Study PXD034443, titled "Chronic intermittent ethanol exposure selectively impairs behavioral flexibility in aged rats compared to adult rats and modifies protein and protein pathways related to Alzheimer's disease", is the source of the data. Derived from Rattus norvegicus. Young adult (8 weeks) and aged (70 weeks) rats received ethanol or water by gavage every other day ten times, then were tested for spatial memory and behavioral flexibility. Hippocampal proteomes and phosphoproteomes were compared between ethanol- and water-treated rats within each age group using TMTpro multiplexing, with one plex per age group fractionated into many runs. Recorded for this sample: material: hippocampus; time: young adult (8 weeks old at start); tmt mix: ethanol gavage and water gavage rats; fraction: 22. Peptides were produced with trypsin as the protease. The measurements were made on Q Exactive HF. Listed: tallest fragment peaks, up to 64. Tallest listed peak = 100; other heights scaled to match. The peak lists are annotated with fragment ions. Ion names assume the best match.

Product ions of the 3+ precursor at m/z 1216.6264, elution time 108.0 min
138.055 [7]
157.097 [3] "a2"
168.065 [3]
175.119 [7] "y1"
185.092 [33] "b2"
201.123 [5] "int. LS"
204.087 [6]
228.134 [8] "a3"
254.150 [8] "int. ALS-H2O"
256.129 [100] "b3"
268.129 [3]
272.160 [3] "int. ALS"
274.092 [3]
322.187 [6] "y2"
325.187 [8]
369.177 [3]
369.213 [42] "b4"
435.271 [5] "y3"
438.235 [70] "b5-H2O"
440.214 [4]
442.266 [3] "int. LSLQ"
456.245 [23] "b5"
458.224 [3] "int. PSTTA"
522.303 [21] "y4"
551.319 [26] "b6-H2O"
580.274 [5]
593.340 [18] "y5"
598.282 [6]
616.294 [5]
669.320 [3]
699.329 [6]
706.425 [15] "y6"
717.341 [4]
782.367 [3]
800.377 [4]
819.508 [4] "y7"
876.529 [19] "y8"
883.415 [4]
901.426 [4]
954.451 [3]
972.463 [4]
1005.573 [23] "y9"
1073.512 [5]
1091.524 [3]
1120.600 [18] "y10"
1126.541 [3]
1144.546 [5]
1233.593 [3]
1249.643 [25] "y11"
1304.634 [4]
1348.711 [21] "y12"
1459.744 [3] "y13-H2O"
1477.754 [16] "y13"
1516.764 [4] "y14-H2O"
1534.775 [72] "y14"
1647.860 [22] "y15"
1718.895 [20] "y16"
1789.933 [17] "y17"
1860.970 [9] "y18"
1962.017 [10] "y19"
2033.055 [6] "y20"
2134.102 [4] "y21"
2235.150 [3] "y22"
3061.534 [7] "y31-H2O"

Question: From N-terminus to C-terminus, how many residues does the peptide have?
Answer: The peptide is 37 residues long.

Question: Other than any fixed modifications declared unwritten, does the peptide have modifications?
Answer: Yes, acetylation on the N-terminus.

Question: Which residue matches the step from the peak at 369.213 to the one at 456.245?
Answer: Delta = 87.032; match: serine (S) (residue mass 87.032).

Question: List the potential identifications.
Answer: (ac)-AAALSLQPSTTASATTTATAAALGEVEDEGLLASLFR, probability 0.99

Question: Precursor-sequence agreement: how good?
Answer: By calculation the m/z is 1216.6265, which means an error of -0.1 ppm.

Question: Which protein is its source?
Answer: Conserved oligomeric Golgi complex subunit 8 (Cog8, A6IYY8), residues 2 to 38 (not unique: other genes encoding it, 1).